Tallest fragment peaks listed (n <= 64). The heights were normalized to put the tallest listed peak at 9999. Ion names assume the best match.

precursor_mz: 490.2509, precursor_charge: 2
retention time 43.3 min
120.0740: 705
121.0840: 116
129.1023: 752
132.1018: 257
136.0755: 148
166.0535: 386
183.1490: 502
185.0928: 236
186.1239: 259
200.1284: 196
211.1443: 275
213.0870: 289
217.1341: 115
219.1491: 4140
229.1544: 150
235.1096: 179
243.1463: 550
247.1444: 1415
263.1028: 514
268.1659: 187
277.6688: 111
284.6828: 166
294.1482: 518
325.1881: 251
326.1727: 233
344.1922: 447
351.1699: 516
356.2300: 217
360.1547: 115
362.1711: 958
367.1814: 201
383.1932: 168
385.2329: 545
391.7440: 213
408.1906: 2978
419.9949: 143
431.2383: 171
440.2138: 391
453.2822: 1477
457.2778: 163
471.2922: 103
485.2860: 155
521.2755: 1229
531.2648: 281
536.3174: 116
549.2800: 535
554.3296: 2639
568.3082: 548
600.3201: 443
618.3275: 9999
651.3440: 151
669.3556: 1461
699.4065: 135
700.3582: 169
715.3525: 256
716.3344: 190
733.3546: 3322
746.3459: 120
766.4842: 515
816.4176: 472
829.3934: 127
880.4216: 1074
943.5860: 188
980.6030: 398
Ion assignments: 166.0535 [y1+] | 294.1482 [y2+] | 351.1699 [y3+] | 408.1906 [y4+] | 521.2755 [y5+] | 618.3275 [y6+] | 733.3546 [y7+] | 367.1814 [y7++] | 880.4216 [y8+] | 247.1444 [b2+] | 362.1711 [b3+] | 344.1922 [y4-CH4SO+] | 457.2778 [y5-CH4SO+] | 554.3296 [y6-CH4SO+] | 669.3556 [y7-CH4SO+] | 716.3344 [y7-NH3+] | 219.1491 [a2+] | 183.1490 [internal-PL-CO] | 185.0928 [internal-DP-CO] | 186.1239 [internal-GK] | 211.1443 [internal-PL] | 213.0870 [internal-DP] | 235.1096 [internal-FD-CO] | 243.1463 [internal-GGK] | 263.1028 [internal-FD] | 268.1659 [internal-PLG] | 325.1881 [internal-PLGG] | 326.1727 [internal-DPL] | 356.2300 [internal-LGGK] | 360.1547 [internal-FDP] | 383.1932 [internal-DPLG] | 453.2822 [internal-PLGGK]
Candidate: VFDPLGGKM[+15.9949]
Assignment confidence: confident, 99%
PTMs: oxidation on M9
Monoisotopic mass: 978.4845 Da
Precursor mass error: +2.8 ppm
Explained intensity: 81%
Bond coverage: 8 of 8
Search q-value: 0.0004
Protein match: Diacylglycerol lipase-beta (DAGLB, Q8NCG7)
Organism: Homo sapiens
Observed mass: 978.487 Da
Residues the ladder does not order: none

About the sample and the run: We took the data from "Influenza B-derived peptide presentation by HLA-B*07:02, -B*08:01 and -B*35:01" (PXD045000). Biological source: Homo sapiens. Recorded for this sample: strain: C1R.B*35:01; material: B-lymphoblastoid cells; genotype: transfected with HLA-B*35:01; treatment: uninfected; extract: HLA class I peptides immunopurified with W6/32 antibody; fraction: pool 4. The peptides were not produced by a protease digestion step. Recorded on Q Exactive.